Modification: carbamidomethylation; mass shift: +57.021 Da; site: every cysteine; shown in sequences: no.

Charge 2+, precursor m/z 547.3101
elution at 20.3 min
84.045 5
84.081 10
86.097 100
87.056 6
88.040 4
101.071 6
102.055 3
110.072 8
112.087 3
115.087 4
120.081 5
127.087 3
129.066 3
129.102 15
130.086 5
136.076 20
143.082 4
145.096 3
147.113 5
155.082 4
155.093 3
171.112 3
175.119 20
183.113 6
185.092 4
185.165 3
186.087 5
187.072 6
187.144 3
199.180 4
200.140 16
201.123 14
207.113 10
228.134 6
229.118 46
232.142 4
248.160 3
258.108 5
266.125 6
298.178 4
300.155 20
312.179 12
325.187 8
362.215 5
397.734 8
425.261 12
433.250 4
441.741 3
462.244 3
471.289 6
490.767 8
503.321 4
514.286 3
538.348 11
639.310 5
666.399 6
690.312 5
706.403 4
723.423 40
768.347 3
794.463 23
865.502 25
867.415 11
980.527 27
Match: IDAAGQILHR
Confidence in the match: 0.99
Modifications: none | Calculated monoisotopic mass: 1092.6040 Da | Precursor mass error: +1.5 ppm | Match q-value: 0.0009 | Observed mass: 1092.606 Da | Order not fixed by the main ion series: none
Matched peaks: imm. Q-NH3 (84.045) | imm. L/I (86.097) | imm. D (88.040) | imm. Q (101.071) | imm. H (110.072) | imm. R-NH3 (112.087) | AA-CO internal (115.087) | AG internal (129.066) | AA internal (143.082) | y1 (175.119) | GQ internal (186.087) | DA internal (187.072) | a2 (201.123) | b2 (229.118) | DAA internal (258.108) | b3 (300.155) | y2 (312.179) | y5-NH3++ (325.187) | y6++ (362.215) | y7++ (397.734) | y3 (425.261) | y8++ (433.250) | y9++ (490.767) | y4 (538.348) | y5 (666.399) | y6-NH3 (706.403) | y6 (723.423) | y7 (794.463) | y8 (865.502) | y9 (980.527)

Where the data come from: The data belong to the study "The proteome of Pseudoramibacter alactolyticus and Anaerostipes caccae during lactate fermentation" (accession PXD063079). The study's record names Anaerostipes caccae and Pseudoramibacter alactolyticus. The proteins were cleaved with trypsin. The spectra come from Q Exactive, and fragmentation was by HCD.